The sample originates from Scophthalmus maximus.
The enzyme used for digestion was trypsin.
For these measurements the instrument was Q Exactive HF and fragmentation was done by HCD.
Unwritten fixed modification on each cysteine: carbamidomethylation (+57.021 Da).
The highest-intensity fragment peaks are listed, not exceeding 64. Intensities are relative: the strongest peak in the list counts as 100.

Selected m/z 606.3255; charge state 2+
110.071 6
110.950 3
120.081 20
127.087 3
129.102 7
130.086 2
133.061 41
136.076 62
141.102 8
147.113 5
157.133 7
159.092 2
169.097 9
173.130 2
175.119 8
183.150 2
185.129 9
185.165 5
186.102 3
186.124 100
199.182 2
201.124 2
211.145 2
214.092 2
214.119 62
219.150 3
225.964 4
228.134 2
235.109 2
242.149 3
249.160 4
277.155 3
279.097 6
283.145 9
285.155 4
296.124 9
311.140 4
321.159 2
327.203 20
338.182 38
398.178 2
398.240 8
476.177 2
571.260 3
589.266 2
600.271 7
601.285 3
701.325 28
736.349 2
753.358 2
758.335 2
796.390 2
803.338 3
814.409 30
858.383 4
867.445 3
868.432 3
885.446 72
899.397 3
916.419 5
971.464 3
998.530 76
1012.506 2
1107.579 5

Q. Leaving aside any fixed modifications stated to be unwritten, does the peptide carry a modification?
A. No modification to report.

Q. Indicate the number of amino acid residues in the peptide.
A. Its length is 10 residues.

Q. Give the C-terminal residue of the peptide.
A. Arginine, symbol R.

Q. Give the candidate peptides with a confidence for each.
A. NVIALTFDYR
Posterior probability: 99%

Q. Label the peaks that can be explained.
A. 175.119 y1; 338.182 y2; 701.325 y5; 814.409 y6; 885.446 y7; 998.530 y8; 214.119 b2; 327.203 b3; 398.240 b4; 321.159 y2-NH3; 186.124 a2; 157.133 int. IA-CO; 185.129 int. IA; 279.097 int. DY; 120.081 imm F; 136.076 imm Y

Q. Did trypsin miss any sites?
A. The peptide contains none.

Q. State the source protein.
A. EGF-like domain-containing protein (SMAX5B_014046, A0A2U9BGW7), residues 2246 to 2255; it is shared, with other genes numbering 1.